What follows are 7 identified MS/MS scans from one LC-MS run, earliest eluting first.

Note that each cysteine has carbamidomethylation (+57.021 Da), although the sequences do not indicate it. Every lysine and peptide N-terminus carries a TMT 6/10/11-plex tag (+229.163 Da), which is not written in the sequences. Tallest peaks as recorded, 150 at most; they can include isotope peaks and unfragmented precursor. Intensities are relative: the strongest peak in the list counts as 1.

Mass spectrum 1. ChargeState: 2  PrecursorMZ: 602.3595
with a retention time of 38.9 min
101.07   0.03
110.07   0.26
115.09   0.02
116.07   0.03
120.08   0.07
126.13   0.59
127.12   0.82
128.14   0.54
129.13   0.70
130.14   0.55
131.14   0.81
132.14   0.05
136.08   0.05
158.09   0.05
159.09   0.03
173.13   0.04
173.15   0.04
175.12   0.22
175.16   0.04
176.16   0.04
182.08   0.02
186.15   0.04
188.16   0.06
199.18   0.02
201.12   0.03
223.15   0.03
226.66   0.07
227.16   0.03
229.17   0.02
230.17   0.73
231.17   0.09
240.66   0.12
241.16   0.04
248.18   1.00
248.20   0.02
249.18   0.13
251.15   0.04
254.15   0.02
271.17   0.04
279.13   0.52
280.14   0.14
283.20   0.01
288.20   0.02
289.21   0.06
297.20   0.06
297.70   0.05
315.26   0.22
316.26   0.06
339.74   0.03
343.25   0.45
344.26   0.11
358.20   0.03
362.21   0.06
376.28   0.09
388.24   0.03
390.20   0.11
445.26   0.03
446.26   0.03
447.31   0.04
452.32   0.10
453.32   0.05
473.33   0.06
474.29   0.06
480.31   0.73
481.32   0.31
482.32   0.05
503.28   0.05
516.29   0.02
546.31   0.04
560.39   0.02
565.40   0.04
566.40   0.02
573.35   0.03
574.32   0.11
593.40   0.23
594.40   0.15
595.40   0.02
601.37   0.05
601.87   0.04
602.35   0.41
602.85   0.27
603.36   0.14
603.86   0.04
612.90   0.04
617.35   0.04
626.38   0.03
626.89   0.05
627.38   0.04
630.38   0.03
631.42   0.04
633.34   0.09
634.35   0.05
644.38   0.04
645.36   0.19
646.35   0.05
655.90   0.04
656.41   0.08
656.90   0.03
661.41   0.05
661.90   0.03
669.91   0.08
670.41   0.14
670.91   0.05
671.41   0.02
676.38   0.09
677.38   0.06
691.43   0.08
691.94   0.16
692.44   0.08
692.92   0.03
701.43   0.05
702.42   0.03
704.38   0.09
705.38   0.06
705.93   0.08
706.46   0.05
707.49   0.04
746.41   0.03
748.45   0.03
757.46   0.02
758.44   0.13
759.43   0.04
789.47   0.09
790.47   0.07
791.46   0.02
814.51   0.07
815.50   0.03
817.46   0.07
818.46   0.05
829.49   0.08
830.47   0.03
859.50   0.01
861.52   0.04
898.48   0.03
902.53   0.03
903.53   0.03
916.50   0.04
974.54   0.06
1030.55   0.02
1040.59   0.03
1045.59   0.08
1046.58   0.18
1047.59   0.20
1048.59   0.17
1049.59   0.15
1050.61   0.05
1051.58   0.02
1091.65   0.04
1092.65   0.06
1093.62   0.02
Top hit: CLAALASLR
Posterior probability: 0.90
Annotated peaks: y1 = 175.12 | y2 = 288.20 | y4 = 446.26 | y6 = 630.38 | y7 = 701.43 | y8 = 814.51 | b1 = 390.20 | b2 = 503.28 | b3 = 574.32 | b4 = 645.36 | b5 = 758.44 | b6 = 829.49 | b7 = 916.50 | y1-NH3 = 158.09 | y2-NH3 = 271.17 | y3-NH3 = 358.20 | b7-H2O = 898.48 | a1 = 362.21 | precursor++ = 602.35 | whole tag = 230.17 | reporter = 126.13 | reporter = 127.12 | reporter = 128.14 | reporter = 129.13 | reporter = 130.14 | reporter = 131.14 | reporter M+1 = 132.14 | whole tag M+1 = 231.17 | precursor++ M+1 = 602.85 | precursor++ M+2 = 603.36 | precursor++ M+3 = 603.86

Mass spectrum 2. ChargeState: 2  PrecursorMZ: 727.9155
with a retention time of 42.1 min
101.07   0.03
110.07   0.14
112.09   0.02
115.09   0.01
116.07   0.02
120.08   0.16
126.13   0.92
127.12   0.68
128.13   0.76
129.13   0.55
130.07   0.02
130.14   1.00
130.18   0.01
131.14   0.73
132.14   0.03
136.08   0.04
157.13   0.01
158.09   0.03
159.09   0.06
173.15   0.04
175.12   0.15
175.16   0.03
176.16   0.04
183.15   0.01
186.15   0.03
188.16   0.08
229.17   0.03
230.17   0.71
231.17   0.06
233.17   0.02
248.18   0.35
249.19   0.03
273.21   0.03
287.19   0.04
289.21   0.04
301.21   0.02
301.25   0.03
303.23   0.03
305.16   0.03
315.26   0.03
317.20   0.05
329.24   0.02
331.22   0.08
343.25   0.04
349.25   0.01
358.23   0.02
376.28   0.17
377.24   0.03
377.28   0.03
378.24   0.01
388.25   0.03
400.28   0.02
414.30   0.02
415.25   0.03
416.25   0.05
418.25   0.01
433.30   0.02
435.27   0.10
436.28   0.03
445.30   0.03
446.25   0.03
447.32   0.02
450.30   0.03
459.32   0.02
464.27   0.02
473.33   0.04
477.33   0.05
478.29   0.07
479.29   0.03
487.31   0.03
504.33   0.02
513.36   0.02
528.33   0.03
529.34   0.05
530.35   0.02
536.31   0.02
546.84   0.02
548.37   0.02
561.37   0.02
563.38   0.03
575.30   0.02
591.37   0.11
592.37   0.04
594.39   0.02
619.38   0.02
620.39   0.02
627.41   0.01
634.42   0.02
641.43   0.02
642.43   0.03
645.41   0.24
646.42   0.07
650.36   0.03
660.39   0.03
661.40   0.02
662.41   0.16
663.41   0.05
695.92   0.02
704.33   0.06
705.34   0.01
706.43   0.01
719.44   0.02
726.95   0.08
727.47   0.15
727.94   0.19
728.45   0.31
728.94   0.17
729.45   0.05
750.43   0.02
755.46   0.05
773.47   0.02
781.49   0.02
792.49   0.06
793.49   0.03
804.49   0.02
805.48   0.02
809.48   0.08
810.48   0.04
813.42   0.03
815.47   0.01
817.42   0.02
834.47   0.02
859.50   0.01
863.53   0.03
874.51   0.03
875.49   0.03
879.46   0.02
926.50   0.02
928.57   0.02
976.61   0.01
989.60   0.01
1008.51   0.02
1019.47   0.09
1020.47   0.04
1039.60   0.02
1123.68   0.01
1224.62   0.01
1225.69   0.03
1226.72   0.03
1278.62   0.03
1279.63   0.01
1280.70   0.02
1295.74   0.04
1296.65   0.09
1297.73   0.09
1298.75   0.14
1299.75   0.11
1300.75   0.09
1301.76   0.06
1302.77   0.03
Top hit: WLLYNCK
Posterior probability: 0.90
Annotated peaks: y1 = 376.28 | y2 = 536.31 | y3 = 650.36 | y4 = 813.42 | y5 = 926.50 | y6 = 1039.60 | b1 = 416.25 | b2 = 529.34 | b3 = 642.43 | b4 = 805.48 | a1 = 388.25 | immonium Y = 136.08 | immonium W = 159.09 | whole tag = 230.17 | reporter = 126.13 | reporter = 127.12 | reporter = 128.13 | reporter = 129.13 | reporter = 130.14 | reporter = 131.14 | reporter M+1 = 132.14 | whole tag M+1 = 231.17
Likely co-fragmented peptide: TFLAFPATK, 2+, precursor 727.45. Ions: y2 = 477.33 | y3 = 548.37 | b3 = 591.37 | y4 = 645.41 | b4 = 662.41 | y5 = 792.49 | y6 = 863.53 | y7 = 976.61 | y8 = 1123.68

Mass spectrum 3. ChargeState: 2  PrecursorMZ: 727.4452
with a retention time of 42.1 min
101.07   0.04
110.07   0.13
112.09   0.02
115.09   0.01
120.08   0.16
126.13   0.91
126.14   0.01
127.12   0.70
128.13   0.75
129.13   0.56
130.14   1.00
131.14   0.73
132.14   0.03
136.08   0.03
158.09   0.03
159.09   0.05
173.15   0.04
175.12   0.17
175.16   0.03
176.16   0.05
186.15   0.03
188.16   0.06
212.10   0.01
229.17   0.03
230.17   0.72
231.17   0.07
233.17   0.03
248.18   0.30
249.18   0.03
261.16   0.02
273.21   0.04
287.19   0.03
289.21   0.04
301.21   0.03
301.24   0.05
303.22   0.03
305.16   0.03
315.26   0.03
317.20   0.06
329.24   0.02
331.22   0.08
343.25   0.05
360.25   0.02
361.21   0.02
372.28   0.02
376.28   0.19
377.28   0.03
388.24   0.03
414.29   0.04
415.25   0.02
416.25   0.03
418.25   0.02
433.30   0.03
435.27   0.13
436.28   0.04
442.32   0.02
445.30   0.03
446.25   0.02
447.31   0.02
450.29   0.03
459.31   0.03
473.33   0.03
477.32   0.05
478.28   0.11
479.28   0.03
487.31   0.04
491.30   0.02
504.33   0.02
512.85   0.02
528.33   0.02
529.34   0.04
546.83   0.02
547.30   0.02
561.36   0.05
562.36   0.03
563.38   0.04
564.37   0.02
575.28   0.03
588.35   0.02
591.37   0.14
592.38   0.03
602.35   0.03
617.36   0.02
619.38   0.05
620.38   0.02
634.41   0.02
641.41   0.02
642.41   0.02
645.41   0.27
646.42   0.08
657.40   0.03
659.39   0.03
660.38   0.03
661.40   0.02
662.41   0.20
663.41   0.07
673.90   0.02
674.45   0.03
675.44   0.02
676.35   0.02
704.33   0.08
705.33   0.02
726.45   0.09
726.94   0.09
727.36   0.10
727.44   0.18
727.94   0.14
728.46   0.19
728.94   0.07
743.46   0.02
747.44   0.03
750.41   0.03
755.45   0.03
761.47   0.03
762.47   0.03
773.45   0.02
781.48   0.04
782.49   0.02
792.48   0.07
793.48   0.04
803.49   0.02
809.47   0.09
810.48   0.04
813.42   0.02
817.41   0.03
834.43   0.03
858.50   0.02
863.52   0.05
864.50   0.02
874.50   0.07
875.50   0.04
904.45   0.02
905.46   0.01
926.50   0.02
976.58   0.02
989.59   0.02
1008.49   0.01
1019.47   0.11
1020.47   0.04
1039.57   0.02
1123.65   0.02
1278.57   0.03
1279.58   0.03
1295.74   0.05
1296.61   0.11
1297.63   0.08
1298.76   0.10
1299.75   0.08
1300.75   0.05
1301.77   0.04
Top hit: TFLAFPATK
Posterior probability: 0.99
Annotated peaks: y1 = 376.28 | y2 = 477.32 | y4 = 645.41 | y5 = 792.48 | y6 = 863.52 | b1 = 331.22 | b2 = 478.28 | b3 = 591.37 | b4 = 662.41 | b5 = 809.47 | y2-H2O = 459.31 | a1 = 303.22 | a2 = 450.29 | a3 = 563.38 | a4 = 634.41 | a5 = 781.48 | precursor++ = 727.44 | immonium F = 120.08 | whole tag = 230.17 | reporter = 126.13 | reporter = 126.14 | reporter = 127.12 | reporter = 128.13 | reporter = 129.13 | reporter = 130.14 | reporter = 131.14 | reporter M+1 = 132.14 | whole tag M+1 = 231.17 | y1 M+1 = 377.28 | b2 M+1 = 479.28 | y4 M+1 = 646.42 | b4 M+1 = 663.41 | a5 M+1 = 782.49 | y5 M+1 = 793.48 | b5 M+1 = 810.48

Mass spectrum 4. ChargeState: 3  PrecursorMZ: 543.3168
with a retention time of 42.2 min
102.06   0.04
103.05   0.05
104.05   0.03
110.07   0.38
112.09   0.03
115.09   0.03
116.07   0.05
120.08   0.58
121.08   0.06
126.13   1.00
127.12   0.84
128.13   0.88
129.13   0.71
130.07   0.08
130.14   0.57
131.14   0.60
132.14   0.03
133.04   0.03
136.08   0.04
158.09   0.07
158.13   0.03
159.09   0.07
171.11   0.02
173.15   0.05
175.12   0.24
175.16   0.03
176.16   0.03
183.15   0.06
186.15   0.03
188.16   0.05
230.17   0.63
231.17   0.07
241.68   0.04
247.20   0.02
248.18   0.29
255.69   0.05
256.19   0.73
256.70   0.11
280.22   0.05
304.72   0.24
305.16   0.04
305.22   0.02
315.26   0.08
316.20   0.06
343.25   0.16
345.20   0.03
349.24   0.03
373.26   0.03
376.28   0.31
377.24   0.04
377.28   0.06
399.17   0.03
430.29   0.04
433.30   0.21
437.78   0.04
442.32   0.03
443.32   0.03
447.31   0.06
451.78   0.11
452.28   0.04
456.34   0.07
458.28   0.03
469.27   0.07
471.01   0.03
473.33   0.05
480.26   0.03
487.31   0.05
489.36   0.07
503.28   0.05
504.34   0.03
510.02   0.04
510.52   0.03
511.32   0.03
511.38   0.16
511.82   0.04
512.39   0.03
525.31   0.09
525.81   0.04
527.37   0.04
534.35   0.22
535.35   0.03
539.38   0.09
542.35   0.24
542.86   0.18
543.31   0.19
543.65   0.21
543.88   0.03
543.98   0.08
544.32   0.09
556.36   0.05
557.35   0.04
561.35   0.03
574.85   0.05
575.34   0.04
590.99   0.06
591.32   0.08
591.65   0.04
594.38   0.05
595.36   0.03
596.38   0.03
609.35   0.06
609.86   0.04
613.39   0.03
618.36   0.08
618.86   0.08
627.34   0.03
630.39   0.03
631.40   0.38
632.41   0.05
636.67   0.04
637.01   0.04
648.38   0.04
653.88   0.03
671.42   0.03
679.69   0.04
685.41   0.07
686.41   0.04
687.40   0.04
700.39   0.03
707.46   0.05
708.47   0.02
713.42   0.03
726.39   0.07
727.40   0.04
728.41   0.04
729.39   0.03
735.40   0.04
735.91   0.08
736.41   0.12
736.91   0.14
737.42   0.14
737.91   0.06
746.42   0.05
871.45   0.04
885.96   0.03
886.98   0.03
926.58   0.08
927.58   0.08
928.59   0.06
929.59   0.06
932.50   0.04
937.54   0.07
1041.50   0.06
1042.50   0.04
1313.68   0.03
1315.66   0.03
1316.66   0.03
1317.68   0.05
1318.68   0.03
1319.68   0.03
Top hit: KWEFVSAFR
Posterior probability: 0.99
Annotated peaks: y1 = 175.12 | y4 = 480.26 | y6 = 726.39 | y8 = 1041.50 | b3++ = 451.78 | b4++ = 525.31 | b5++ = 574.85 | b6++ = 618.36 | b7++ = 653.88 | y1-NH3 = 158.09 | y2-NH3 = 305.16 | b6-H2O++ = 609.35 | immonium E = 102.06 | immonium R-NH3 = 112.09 | immonium F = 120.08 | immonium W = 159.09 | whole tag = 230.17 | reporter = 126.13 | reporter = 127.12 | reporter = 128.13 | reporter = 129.13 | reporter = 130.14 | reporter = 131.14 | immonium F M+1 = 121.08 | reporter M+1 = 132.14 | whole tag M+1 = 231.17 | b3++ M+1 = 452.28 | b4++ M+1 = 525.81 | b5++ M+1 = 575.34 | b6-H2O++ M+1 = 609.86 | b6++ M+1 = 618.86 | y6 M+1 = 727.40 | y8 M+1 = 1042.50

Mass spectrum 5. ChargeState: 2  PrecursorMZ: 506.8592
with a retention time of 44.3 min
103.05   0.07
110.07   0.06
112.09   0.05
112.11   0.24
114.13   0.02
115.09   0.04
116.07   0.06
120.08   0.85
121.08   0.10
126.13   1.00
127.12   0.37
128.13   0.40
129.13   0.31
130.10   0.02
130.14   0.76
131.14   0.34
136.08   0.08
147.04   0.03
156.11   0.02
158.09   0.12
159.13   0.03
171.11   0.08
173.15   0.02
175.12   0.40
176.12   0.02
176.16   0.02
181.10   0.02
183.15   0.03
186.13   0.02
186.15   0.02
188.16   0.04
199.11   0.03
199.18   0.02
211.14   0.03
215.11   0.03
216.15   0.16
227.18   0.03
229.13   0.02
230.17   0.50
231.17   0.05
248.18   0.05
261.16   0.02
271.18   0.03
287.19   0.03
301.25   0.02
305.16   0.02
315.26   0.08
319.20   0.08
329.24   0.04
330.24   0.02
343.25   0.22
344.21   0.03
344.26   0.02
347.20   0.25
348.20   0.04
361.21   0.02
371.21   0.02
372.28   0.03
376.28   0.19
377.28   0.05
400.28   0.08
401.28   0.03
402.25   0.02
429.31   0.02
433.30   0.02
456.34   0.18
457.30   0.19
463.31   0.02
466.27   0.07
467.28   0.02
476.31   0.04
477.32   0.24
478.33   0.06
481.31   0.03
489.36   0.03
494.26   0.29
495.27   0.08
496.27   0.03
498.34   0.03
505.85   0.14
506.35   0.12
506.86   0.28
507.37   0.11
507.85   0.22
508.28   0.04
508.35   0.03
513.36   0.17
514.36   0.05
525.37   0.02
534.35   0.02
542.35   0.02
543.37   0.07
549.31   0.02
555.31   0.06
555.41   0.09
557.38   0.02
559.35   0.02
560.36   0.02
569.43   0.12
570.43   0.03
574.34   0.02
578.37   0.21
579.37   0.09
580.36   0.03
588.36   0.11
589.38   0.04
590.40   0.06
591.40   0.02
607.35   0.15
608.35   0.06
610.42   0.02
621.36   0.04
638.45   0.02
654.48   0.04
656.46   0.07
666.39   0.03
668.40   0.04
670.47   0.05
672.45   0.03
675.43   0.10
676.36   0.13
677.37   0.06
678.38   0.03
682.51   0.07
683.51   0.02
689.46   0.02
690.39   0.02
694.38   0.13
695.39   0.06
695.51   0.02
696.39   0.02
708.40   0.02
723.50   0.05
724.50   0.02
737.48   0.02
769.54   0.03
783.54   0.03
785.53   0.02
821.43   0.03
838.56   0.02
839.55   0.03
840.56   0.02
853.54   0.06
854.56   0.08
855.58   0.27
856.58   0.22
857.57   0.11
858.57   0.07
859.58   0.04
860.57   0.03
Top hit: LLILVGR
Posterior probability: 0.95
Annotated peaks: y1 = 175.12 | y5 = 557.38 | y6 = 670.47 | b1 = 343.25 | b2 = 456.34 | b3 = 569.43 | b4 = 682.51 | y1-NH3 = 158.09 | y2-NH3 = 215.11 | a1 = 315.26 | precursor-NH3++ = 498.34 | precursor++ = 506.86 | immonium R-NH3 = 112.09 | whole tag = 230.17 | reporter = 126.13 | reporter = 127.12 | reporter = 128.13 | reporter = 129.13 | reporter = 130.14 | reporter = 131.14 | y1 M+1 = 176.12 | whole tag M+1 = 231.17 | b1 M+1 = 344.26 | b3 M+1 = 570.43 | b4 M+1 = 683.51

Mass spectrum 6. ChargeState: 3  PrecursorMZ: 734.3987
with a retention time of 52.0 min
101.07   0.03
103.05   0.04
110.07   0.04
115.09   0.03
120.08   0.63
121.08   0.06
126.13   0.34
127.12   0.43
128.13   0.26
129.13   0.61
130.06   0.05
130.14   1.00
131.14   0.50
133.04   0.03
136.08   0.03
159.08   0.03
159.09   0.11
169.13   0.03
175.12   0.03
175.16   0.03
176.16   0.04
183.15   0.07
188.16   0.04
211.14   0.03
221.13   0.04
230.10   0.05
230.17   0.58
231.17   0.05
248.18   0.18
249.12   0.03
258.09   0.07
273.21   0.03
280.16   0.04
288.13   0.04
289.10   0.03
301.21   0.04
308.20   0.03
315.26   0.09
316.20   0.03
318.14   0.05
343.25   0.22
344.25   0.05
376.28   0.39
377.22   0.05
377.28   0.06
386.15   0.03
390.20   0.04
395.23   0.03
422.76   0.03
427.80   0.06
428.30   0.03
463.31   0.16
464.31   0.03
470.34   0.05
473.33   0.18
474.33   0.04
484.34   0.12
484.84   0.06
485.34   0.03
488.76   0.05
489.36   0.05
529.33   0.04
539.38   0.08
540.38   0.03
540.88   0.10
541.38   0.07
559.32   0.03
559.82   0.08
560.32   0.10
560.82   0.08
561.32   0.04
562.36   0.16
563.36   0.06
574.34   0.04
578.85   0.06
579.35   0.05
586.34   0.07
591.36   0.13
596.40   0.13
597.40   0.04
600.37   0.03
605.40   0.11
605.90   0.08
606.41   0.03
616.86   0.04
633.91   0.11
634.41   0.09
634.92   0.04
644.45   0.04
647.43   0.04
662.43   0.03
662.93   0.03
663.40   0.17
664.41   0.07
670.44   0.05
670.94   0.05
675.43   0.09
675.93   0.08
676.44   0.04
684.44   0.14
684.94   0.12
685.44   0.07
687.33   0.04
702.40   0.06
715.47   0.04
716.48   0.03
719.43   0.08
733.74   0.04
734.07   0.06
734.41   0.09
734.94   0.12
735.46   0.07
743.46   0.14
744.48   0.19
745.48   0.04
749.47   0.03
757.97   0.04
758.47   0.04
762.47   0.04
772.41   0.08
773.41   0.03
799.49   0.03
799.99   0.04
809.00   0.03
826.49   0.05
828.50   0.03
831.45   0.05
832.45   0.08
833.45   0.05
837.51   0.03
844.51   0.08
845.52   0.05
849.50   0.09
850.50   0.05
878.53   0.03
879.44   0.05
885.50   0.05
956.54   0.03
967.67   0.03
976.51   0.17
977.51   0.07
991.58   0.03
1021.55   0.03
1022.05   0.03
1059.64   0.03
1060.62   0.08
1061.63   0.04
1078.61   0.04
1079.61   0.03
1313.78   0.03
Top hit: LPVGFTFSFPCQQSK
Posterior probability: 0.99
Annotated peaks: y1 = 376.28 | y2 = 463.31 | y3 = 591.36 | y4 = 719.43 | y6 = 976.51 | y6++ = 488.76 | b1 = 343.25 | b3 = 539.38 | b4 = 596.40 | b5 = 743.46 | b6 = 844.51 | b7 = 991.58 | b8 = 1078.61 | y3-NH3 = 574.34 | y4-NH3 = 702.40 | b6-H2O = 826.49 | a1 = 315.26 | a5 = 715.47 | internal-PCQ = 386.15 | immonium Q = 101.07 | immonium F = 120.08 | immonium C(cam) = 133.04 | whole tag = 230.17 | reporter = 126.13 | reporter = 127.12 | reporter = 128.13 | reporter = 129.13 | reporter = 130.14 | reporter = 131.14 | immonium F M+1 = 121.08 | whole tag M+1 = 231.17 | b1 M+1 = 344.25 | y1 M+1 = 377.28 | y2 M+1 = 464.31 | b3 M+1 = 540.38 | b4 M+1 = 597.40 | a5 M+1 = 716.48 | b6 M+1 = 845.52 | y6 M+1 = 977.51 | b8 M+1 = 1079.61

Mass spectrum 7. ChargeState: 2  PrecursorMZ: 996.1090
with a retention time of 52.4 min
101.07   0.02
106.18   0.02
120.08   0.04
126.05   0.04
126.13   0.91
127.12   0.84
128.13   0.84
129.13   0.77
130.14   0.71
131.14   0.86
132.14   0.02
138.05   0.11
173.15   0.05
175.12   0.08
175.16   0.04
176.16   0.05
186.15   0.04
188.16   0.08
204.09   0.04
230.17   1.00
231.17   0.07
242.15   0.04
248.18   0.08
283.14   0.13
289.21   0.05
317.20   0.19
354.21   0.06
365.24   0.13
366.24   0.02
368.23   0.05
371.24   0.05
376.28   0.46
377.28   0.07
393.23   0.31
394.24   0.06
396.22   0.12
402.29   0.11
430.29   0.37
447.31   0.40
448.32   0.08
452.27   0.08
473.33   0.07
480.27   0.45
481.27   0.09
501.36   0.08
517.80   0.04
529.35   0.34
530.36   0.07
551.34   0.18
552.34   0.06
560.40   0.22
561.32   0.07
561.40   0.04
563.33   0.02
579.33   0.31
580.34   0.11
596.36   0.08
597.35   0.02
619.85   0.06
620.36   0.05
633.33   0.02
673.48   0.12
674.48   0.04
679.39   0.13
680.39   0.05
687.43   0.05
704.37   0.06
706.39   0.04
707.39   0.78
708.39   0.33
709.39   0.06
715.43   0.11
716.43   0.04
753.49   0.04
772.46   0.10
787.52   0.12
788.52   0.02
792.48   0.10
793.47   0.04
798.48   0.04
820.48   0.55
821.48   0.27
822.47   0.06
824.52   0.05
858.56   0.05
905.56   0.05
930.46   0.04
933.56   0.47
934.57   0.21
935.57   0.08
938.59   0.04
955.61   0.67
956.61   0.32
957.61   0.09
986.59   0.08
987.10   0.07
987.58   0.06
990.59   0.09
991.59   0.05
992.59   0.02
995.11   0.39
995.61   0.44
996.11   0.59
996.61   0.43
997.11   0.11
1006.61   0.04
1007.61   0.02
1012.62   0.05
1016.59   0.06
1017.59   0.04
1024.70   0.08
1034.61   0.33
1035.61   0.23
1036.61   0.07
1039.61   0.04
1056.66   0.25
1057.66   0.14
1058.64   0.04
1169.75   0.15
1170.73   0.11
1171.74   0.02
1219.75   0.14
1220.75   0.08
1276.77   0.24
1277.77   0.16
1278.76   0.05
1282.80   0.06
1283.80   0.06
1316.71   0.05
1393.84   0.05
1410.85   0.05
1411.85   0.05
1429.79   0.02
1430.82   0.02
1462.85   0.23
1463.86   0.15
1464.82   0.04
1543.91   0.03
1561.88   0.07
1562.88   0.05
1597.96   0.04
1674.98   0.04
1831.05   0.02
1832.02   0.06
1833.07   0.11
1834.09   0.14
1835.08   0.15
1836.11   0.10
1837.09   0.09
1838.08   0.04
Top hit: SLVWGPGLQAAVVLPVR
Posterior probability: 0.99
Annotated peaks: y1 = 175.12 | y3 = 371.24 | y12 = 1219.75 | y13 = 1276.77 | y14 = 1462.85 | b1 = 317.20 | b2 = 430.29 | b3 = 529.35 | b4 = 715.43 | b5 = 772.46 | b8 = 1039.61 | y3-NH3 = 354.21 | a1 = 289.21 | a2 = 402.29 | a3 = 501.36 | precursor-H2O++ = 987.10 | precursor++ = 996.11 | immonium Q = 101.07 | whole tag = 230.17 | reporter = 126.13 | reporter = 127.12 | reporter = 128.13 | reporter = 129.13 | reporter = 130.14 | reporter = 131.14 | reporter M+1 = 132.14 | whole tag M+1 = 231.17 | b3 M+1 = 530.36 | b4 M+1 = 716.43 | precursor++ M+1 = 996.61 | precursor++ M+2 = 997.11 | y12 M+1 = 1220.75 | y13 M+1 = 1277.77 | y14 M+1 = 1463.86
Likely co-fragmented peptide: YSVQLLTPANLLAK, 2+, precursor 995.11. Ions: y1 = 376.28 | y2 = 447.31 | b2 = 480.27 | y3 = 560.40 | b3 = 579.33 | y4 = 673.48 | b4 = 707.39 | y5 = 787.52 | b5 = 820.48 | y6 = 858.56 | b6 = 933.56 | y7 = 955.61 | b7 = 1034.61 | y8 = 1056.66 | y9 = 1169.75

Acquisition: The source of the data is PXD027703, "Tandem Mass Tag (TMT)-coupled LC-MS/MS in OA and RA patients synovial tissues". Sampled organism(s): Homo sapiens. The sample: run type: fraction series; material: synovial tissue; mixed groups: rheumatoid arthritis pools and osteoarthritis pools; extract: high pH reversed-phase peptide fraction. Digestion was done with trypsin. Setup: Q Exactive, HCD.